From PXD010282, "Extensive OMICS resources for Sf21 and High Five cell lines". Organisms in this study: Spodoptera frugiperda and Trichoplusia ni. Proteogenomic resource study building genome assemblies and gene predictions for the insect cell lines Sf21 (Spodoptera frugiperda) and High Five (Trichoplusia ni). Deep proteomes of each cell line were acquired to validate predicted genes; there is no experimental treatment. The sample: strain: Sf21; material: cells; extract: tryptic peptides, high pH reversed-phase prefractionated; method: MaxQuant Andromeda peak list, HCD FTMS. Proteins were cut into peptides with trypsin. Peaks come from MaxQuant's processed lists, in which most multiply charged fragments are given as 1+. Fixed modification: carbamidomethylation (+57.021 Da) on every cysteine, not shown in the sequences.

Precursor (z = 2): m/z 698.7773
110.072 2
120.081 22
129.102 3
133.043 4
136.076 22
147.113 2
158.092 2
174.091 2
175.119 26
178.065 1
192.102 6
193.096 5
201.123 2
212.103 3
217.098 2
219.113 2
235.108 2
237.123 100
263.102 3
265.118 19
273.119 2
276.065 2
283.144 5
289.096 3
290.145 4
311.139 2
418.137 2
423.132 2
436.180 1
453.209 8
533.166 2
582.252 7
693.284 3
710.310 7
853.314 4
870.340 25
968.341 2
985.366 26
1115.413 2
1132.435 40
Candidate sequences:
#1 TYFDCQEYDR	99%
Modified residues: only the fixed ones
Chemical formula: C60H81N15O22S
Bonds covered: 8 of 9
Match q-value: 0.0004
Precursor neutral mass: 1395.540 Da
Ion assignments: 120.081 -> imm F; 133.043 -> imm C(cam); 136.076 -> imm Y; 158.092 -> y1-NH3; 175.119 -> y1; 235.108 -> internal-FD-CO; 237.123 -> a2; 263.102 -> internal-FD; 265.118 -> b2; 273.119 -> y2-NH3; 276.065 -> internal-DC; 283.144 -> internal-YF-CO; 289.096 -> internal-CQ; 290.145 -> y2; 311.139 -> internal-YF; 418.137 -> internal-CQE; 423.132 -> internal-FDC; 436.180 -> y3-NH3; 453.209 -> y3; 533.166 -> internal-DCQE; 582.252 -> y4; 693.284 -> y5-NH3; 710.310 -> y5; 853.314 -> y6-NH3; 870.340 -> y6; 968.341 -> y7-NH3; 985.366 -> y7; 1115.413 -> y8-NH3; 1132.435 -> y8